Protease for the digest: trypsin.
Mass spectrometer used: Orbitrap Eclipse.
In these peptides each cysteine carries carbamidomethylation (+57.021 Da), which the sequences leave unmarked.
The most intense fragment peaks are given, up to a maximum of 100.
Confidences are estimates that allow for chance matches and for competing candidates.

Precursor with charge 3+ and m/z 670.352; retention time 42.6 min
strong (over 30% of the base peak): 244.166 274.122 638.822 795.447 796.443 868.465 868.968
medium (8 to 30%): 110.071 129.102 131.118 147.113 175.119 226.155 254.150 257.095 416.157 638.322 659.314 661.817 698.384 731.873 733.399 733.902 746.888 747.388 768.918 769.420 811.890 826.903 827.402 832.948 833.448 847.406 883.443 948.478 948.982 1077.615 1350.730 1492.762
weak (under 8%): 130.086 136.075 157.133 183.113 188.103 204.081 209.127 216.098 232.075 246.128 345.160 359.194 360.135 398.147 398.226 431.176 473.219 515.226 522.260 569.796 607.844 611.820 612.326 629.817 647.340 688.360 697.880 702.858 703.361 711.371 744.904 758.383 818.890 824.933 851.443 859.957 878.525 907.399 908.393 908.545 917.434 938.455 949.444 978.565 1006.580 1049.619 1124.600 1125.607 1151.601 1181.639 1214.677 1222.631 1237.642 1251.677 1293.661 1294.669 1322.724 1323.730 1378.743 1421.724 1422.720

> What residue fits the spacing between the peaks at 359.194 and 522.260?
gap=163.066; residue=tyrosine (Y); residue mass=163.063

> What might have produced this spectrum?
LCAQAAGRPVNIVHYDPK (almost certain, 99%)

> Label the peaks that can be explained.
immonium H 110.071 | y1-H2O 129.102 | y1-NH3 130.086 | immonium Y 136.075 | y1 147.113 | y2-H2O 226.155 | y2 244.166 | a2 246.128 | b2 274.122 | b3 345.160 | y3 359.194 | int. CAQ 360.135 | int. HYD 416.157 | b4 473.219 | int. VHYD 515.226 | y4 522.260 | b11²⁺ 569.796 | y5 659.314 | y12²⁺ 697.880 | y13²⁺ 733.399 | y13²⁺ 13C 733.902 | y6 758.383 | y14²⁺ 768.918 | y14²⁺ 13C 769.420 | y15²⁺ 832.948 | y15²⁺ 13C 833.448 | y16-NH3²⁺ 859.957 | y16²⁺ 868.465 | y16²⁺ 13C 868.968 | b16²⁺ 883.443 | y17²⁺ 948.478 | y17²⁺ 13C 948.982 | y10 1181.639 | b12 1251.677 | b13 1350.730